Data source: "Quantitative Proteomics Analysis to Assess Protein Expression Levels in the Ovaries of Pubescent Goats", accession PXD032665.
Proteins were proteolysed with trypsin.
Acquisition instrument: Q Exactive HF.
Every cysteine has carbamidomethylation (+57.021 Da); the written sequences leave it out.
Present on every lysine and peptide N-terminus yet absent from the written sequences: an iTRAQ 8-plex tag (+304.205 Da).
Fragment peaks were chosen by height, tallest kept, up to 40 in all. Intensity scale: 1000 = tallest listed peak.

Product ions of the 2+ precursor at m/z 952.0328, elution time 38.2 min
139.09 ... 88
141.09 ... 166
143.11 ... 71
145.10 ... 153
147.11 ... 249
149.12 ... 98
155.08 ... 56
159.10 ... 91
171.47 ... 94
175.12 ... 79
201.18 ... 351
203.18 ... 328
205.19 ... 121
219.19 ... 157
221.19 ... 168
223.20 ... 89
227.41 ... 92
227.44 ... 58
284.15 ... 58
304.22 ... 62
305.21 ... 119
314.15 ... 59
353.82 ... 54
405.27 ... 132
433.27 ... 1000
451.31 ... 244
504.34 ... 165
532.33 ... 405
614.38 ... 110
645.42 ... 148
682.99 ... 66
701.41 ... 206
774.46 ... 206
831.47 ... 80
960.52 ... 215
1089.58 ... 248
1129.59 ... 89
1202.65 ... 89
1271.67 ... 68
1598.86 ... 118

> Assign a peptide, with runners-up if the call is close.
QVLEGEEISYK
Assignment confidence: 0.99

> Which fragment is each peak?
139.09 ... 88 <unknown>
141.09 ... 166 <unknown>
143.11 ... 71 <unknown>
145.10 ... 153 <unknown>
147.11 ... 249 <unknown>
149.12 ... 98 <unknown>
155.08 ... 56 <unknown>
159.10 ... 91 <unknown>
171.47 ... 94 <unknown>
175.12 ... 79 <unknown>
201.18 ... 351 <unknown>
203.18 ... 328 <unknown>
205.19 ... 121 <unknown>
219.19 ... 157 <unknown>
221.19 ... 168 <unknown>
223.20 ... 89 <unknown>
227.41 ... 92 <unknown>
227.44 ... 58 <unknown>
284.15 ... 58 <unknown>
304.22 ... 62 <unknown>
305.21 ... 119 <intact tag>
314.15 ... 59 <unknown>
353.82 ... 54 <unknown>
405.27 ... 132 <a1>
433.27 ... 1000 <b1>
451.31 ... 244 <y1>
504.34 ... 165 <a2>
532.33 ... 405 <b2>
614.38 ... 110 <y2>
645.42 ... 148 <b3>
682.99 ... 66 <unknown>
701.41 ... 206 <y3>
774.46 ... 206 <b4>
831.47 ... 80 <b5>
960.52 ... 215 <b6>
1089.58 ... 248 <b7>
1129.59 ... 89 <y7>
1202.65 ... 89 <b8>
1271.67 ... 68 <b9-18>
1598.86 ... 118 <unknown>

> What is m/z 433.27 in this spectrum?
For m/z 433.27, the assignment is b1: the first residue (Q), charge 1+.

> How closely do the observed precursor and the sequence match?
Error -2.6 ppm vs. calculated m/z 952.0353.

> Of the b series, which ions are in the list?
b1, b2, b3, b4, b5, b6, b7 and b8.